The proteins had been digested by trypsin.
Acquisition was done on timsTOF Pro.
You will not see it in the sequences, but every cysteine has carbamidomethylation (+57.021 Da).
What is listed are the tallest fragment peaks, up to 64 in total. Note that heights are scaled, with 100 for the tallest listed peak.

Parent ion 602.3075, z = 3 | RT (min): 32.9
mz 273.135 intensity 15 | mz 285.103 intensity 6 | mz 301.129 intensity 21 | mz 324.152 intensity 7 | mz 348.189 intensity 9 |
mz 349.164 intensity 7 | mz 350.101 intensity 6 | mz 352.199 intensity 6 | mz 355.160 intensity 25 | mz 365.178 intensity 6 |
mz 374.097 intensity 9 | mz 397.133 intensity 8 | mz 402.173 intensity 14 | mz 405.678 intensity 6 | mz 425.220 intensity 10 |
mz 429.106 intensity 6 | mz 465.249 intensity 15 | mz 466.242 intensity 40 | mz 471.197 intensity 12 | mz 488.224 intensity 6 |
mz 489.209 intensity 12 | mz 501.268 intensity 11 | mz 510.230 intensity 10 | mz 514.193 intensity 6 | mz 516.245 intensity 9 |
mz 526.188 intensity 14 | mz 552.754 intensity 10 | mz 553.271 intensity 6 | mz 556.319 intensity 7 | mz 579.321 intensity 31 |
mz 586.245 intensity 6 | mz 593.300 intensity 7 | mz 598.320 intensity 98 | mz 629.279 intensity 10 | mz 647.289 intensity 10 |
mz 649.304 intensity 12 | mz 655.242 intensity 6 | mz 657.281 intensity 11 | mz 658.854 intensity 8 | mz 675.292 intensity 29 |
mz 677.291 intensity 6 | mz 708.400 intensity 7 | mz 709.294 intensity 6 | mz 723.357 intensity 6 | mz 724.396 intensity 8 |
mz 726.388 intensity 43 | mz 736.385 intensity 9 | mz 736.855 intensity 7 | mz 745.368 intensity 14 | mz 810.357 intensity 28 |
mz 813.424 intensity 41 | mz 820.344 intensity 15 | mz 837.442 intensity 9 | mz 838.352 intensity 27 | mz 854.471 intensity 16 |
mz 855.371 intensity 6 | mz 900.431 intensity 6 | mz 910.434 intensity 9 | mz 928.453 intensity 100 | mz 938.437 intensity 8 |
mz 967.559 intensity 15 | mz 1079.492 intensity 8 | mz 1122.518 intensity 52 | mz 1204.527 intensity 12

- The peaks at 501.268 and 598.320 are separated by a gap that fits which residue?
  Measured gap 97.052 versus residue mass 97.053: a match to proline (P).

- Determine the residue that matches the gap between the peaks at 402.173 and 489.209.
  Peak-to-peak difference 87.036; matches serine (S), residue mass 87.032.

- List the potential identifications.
  HYTSWYLQKPGEAPK
Confidence in the match: very high
Alternative assignments: none

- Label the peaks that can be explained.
  273.135 a(2), 301.129 b(2), 355.160 internal-PGEA, 402.173 b(3), 471.197 b(4)-H2O, 489.209 b(4), 501.268 y(5), 598.320 y(6), 657.281 b(5)-H2O, 658.854 y(11)++, 675.292 b(5), 708.400 y(7)-H2O, 736.855 b(12)-H2O++, 810.357 a(6), 820.344 b(6)-H2O, 837.442 y(8)-NH3, 838.352 b(6), 854.471 y(8), 967.559 y(9), 1079.492 b(8)